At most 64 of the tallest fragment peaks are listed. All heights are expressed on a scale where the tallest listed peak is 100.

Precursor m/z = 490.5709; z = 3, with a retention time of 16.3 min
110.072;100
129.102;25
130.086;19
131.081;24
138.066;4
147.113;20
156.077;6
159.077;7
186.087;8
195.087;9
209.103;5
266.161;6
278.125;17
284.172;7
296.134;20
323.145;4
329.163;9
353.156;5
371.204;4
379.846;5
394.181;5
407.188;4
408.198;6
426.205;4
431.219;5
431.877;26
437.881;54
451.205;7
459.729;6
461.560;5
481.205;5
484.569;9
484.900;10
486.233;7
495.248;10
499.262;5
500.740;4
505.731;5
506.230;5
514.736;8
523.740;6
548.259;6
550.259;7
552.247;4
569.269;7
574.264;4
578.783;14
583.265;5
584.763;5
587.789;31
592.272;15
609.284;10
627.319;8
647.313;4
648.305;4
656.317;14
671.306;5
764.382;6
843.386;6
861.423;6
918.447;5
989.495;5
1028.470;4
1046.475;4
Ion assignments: [(147.113, "y1 +K"), (284.172, "y2 +H"), (371.204, "y3 +S"), (499.262, "y4 +Q"), (627.319, "y5 +Q"), (764.382, "y6 +H"), (861.423, "y7 +P"), (431.219, "y7^2+"), (918.447, "y8 +G"), (459.729, "y8^2+"), (989.495, "y9 +A"), (495.248, "y9^2+"), (587.789, "y11^2+ +GQ"), (656.317, "y12^2+ +H"), (437.881, "y12^3+"), (461.560, "y13^3+ +A"), (159.077, "b2 +SA"), (296.134, "b3 +H"), (353.156, "b4 +G"), (552.247, "b6 +QA"), (843.386, "b9 +GPH"), (486.233, "b10^2+ +Q"), (550.259, "b11^2+ +Q"), (129.102, "y1-H2O"), (130.086, "y1-NH3"), (266.161, "y2-H2O"), (578.783, "y11-H2O^2+"), (647.313, "y12-H2O^2+"), (278.125, "b3-H2O"), (584.763, "b12-H2O^2+"), (131.081, "a2"), (484.569, "p-H2O^3+"), (484.900, "p-NH3^3+"), (186.087, "internal-GQ"), (195.087, "internal-HG"), (209.103, "internal-AH"), (323.145, "internal-HGQ"), (394.181, "internal-HQQ"), (110.072, "Imm-H")]
Rank 1: SAHGQAGPHQQSHK
P(correct): 0.99
Modifications: none
Chemical formula: C60H92N24O20
Calculated mass: 1468.6920 Da
Mass error: -0.7 ppm
Intensity explained: 75%
Backbone bonds with an ion: 13 of 13
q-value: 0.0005
From protein: Filaggrin (FLG, P20930)
Taxon: Homo sapiens
Specificity: one end was not made by the enzyme

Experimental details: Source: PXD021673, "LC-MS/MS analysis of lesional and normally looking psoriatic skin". organism=Homo sapiens. Recorded for this sample: material: healthy skin; clinical group: healthy volunteer. The sample was digested using trypsin. How were the spectra acquired? On Q Exactive, using HCD.